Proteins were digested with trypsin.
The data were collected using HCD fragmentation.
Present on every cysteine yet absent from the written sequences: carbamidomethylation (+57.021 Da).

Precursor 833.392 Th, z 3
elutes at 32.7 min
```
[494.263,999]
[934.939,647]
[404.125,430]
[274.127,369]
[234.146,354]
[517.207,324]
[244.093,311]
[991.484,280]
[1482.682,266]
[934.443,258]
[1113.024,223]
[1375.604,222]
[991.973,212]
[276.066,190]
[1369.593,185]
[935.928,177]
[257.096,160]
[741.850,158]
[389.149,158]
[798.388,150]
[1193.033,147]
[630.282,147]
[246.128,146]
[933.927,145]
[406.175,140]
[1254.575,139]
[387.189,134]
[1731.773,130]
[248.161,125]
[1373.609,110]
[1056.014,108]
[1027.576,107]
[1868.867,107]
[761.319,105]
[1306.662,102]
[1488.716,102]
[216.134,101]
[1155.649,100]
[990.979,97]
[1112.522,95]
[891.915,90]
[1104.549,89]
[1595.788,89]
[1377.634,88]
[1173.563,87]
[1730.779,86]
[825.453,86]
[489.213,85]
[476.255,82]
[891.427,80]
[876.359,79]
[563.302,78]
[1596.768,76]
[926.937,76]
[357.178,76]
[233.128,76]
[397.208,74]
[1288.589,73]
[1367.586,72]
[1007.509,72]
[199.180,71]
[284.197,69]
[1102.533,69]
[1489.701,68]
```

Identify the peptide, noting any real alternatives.
ICDQISDAILDSCLREDPYSK
Confidence: very strong
Also possible: nothing close

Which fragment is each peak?
y2-H2O at 216.134, y2 at 234.146, int. DQ at 244.093, a2 at 246.128, b2 at 274.127, int. CD at 276.066, int. DQI at 357.178, int. ISDA at 387.189, b3 at 389.149, y3 at 397.208, int. CDQ at 404.125, y4-H2O at 476.255, a4 at 489.213, y4 at 494.263, b4 at 517.207, b5 at 630.282, y12 2+ at 741.850, y13 2+ at 798.388, y15 2+ at 891.427, y16 2+ at 934.939, y17 2+ at 991.484, y8 at 1007.509, b10-NH3 at 1112.522, y19 2+ at 1113.024, y20 2+ at 1193.033, y10 at 1254.575, y11 at 1369.593, y12 at 1482.682, y13 at 1595.788, y16 at 1868.867

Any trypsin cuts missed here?
Yes; the enzyme missed 1, after R15.

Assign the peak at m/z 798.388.
The ion observed at m/z 798.388 is y13 2+. It represents the last 13 residues (ILDSCLREDPYSK), charge 2+.

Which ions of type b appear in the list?
b2, b3, b4 and b5.

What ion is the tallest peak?
The annotation at m/z 494.263 is y4, which stands for the last 4 residues (PYSK), charge 1+.